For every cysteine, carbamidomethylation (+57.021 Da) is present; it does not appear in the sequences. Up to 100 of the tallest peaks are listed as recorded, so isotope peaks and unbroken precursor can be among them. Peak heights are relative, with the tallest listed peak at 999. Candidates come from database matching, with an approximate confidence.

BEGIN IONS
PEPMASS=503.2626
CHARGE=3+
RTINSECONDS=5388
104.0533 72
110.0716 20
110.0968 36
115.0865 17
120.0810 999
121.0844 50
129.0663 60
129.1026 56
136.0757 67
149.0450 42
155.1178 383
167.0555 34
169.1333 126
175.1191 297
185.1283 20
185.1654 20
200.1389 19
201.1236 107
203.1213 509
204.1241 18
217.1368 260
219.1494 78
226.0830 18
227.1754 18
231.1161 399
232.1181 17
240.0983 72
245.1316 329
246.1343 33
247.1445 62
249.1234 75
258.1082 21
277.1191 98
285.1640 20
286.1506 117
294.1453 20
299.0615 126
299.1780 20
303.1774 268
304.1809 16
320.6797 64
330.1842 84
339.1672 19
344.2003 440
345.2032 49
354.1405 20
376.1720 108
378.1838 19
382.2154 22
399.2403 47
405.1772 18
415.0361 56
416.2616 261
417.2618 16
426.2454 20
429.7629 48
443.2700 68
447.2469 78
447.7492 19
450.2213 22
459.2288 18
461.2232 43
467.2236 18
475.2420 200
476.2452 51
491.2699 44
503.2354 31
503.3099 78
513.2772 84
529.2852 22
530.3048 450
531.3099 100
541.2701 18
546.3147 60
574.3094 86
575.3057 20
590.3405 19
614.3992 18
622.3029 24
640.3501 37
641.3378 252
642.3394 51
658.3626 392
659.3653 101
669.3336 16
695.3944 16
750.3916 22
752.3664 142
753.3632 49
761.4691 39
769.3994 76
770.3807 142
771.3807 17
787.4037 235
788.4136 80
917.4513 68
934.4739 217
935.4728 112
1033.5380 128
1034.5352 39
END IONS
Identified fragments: 104.05 (immonium M) | 120.08 (immonium F) | 121.08 (immonium F iso1) | 175.12 (y1+) | 203.12 (a2+) | 204.12 (a2+ iso1) | 217.14 (ML-CO internal) | 219.15 (VF-CO internal) | 231.12 (b2+) | 232.12 (b2+ iso1) | 240.10 (EQ-H2O internal) | 245.13 (ML internal) | 246.13 (ML internal iso1) | 247.14 (VF internal) | 249.12 (FE-CO internal) | 258.11 (EQ internal) | 277.12 (FE internal) | 286.15 (y2-NH3+) | 303.18 (y2+) | 304.18 (y2+ iso1) | 344.20 (b3+) | 345.20 (b3+ iso1) | 376.17 (MLM internal) | 378.18 (MVF internal) | 405.18 (FEQ internal) | 416.26 (y3+) | 417.26 (y3+ iso1) | 447.25 (a4+) | 459.23 (y7-NH3++) | 475.24 (b4+) | 476.25 (b4+ iso1) | 491.27 (LMVF internal) | 513.28 (y4-NH3+) | 530.30 (y4+) | 531.31 (y4+ iso1) | 546.31 (a5+) | 574.31 (b5+) | 641.34 (y5-NH3+) | 642.34 (y5-NH3+ iso1) | 658.36 (y5+) | 659.37 (y5+ iso1) | 769.40 (y6-H2O+) | 770.38 (y6-NH3+) | 771.38 (y6-NH3+ iso1) | 787.40 (y6+) | 788.41 (y6+ iso1) | 917.45 (y7-NH3+) | 934.47 (y7+) | 935.47 (y7+ iso1) | 1033.54 (y8+) | 1034.54 (y8+ iso1)
Match: VMLMVFEQNLQR [0.99]
Molecular formula: C66H110N18O18S2
Calculated mass: 1506.7687 Da
Error: -1.8 ppm
Intensity explained: 77%
Bond coverage: 10 of 11
Residues whose order the peaks leave open: V1-M2

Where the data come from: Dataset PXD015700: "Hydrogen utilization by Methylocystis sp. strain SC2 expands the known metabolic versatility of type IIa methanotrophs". Derived from Methylocystis hydrogenophila. Experimental condition: strain: SC2; material: cells. The enzyme used for digestion was trypsin. Acquired on Q Exactive.